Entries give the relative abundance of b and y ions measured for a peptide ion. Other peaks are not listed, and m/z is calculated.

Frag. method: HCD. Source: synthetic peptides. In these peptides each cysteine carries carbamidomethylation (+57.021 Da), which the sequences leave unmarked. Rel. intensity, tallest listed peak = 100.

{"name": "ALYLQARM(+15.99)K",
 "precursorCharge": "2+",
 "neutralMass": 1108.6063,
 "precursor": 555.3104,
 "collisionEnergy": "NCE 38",
 "peaks": [[147.113, 7, "y1"], [185.128, 79, "b2"], [294.148, 6, "y2"], [325.176, 8, "y5++"], [348.192, 45, "b3"], [381.718, 22, "y6++"], [450.249, 7, "y3"], [461.276, 4, "b4"], [463.250, 26, "y7++"], [519.792, 6, "y8++"], [521.286, 41, "y4"], [649.345, 100, "y5"], [762.429, 80, "y6"], [816.473, 5, "b7"], [925.492, 59, "y7"]]}

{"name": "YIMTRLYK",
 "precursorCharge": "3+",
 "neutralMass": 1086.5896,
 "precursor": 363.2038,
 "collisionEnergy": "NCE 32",
 "peaks": [[147.113, 42, "y1"], [277.155, 3, "b2"], [310.176, 14, "y2"], [340.708, 7, "y5++"], [406.228, 33, "y6++"], [462.770, 6, "y7++"], [579.361, 14, "y4"], [665.344, 28, "b5"], [680.409, 100, "y5"], [778.428, 7, "b6"], [811.449, 78, "y6"]]}

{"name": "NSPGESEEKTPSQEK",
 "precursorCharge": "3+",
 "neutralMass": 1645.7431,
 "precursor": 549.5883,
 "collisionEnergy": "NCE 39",
 "peaks": [[147.113, 16, "y1"], [202.082, 27, "b2"], [276.155, 12, "y2"], [294.653, 13, "y5++"], [299.135, 1, "b3"], [345.177, 1, "y6++"], [404.214, 6, "y3"], [409.224, 2, "y7++"], [473.746, 3, "y8++"], [491.246, 19, "y4"], [538.267, 1, "y9++"], [581.783, 13, "y10++"], [588.299, 100, "y5"], [646.304, 6, "y11++"], [674.815, 27, "y12++"], [686.305, 2, "b13++"], [689.346, 38, "y6"], [723.341, 24, "y13++"], [766.857, 1, "y14++"], [817.441, 14, "y7"], [946.484, 9, "y8"], [1075.527, 5, "y9"], [1162.559, 8, "y10"], [1291.601, 2, "y11"], [1348.623, 4, "y12"]]}

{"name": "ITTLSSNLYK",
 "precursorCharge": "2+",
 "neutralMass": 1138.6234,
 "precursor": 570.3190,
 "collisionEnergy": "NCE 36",
 "peaks": [[147.113, 24, "y1"], [215.139, 61, "b2"], [310.176, 48, "y2"], [316.187, 4, "b3"], [356.187, 1, "y6++"], [412.729, 1, "y7++"], [423.260, 21, "y3"], [429.271, 1, "b4"], [463.253, 1, "y8++"], [537.303, 19, "y4"], [624.335, 25, "y5"], [711.367, 100, "y6"], [717.378, 6, "b7"], [824.451, 41, "y7"], [830.462, 1, "b8"], [925.499, 66, "y8"], [1026.547, 32, "y9"]]}

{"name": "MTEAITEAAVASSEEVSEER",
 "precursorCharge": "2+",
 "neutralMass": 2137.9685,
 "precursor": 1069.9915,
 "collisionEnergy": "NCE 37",
 "peaks": [[175.119, 50, "y1"], [233.095, 33, "b2"], [304.162, 39, "y2"], [362.138, 16, "b3"], [433.175, 50, "b4"], [520.236, 18, "y4"], [619.305, 18, "y5"], [748.347, 12, "y6"], [1051.454, 56, "y9"], [1122.491, 100, "y10"], [1221.559, 48, "y11"], [1292.596, 75, "y12"], [1363.634, 62, "y13"], [1492.676, 20, "y14"], [1593.724, 64, "y15"]]}

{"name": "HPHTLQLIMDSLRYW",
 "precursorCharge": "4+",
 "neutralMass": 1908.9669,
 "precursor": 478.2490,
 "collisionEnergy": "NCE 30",
 "peaks": [[205.097, 25, "y1"], [235.119, 7, "b2"], [357.688, 100, "b6++"], [368.160, 5, "y2"], [414.230, 64, "b7++"], [470.772, 17, "b8++"], [524.262, 35, "y3"], [586.310, 9, "b5"], [637.346, 26, "y4"], [714.368, 35, "b6"], [724.378, 34, "y5"], [827.452, 32, "b7"], [839.405, 49, "y6"], [940.536, 5, "b8"], [970.445, 18, "y7"]]}

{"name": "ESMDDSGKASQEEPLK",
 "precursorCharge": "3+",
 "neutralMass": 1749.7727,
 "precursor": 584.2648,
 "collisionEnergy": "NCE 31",
 "peaks": [[147.113, 11, "y1"], [217.082, 5, "b2"], [260.197, 2, "y2"], [357.250, 25, "y3"], [486.292, 7, "y4"], [515.282, 5, "y9++"], [543.793, 18, "y10++"], [587.309, 43, "y11++"], [615.335, 10, "y5"], [644.823, 50, "y12++"], [702.336, 100, "y13++"], [743.393, 8, "y6"], [767.856, 34, "y14++"], [811.372, 14, "y15++"], [830.425, 17, "y7"], [901.463, 25, "y8"], [1086.579, 2, "y10"]]}